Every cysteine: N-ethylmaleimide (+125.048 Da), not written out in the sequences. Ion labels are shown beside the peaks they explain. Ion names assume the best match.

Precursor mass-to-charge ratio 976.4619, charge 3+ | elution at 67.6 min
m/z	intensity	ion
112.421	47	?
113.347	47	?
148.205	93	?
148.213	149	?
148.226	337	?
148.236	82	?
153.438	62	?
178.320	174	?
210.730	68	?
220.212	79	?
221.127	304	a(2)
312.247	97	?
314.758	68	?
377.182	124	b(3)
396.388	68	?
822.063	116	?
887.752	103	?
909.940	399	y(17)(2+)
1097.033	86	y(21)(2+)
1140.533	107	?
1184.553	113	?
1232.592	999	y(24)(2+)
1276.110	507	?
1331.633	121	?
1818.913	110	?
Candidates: {"TFQSPSSSSSLPSDLGSSDLDRDALETK": 0.60}
Observed mass: 2926.364 Da

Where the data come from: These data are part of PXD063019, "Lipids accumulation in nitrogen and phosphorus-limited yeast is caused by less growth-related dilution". Organisms in this study: Yarrowia lipolytica and Rhodotorula toruloides. Sample conditions: strain: IFO0880; material: cells; method: label-free data-dependent acquisition, Orbitrap Fusion Lumos. Proteins were digested with trypsin. Ion dissociation was performed by HCD.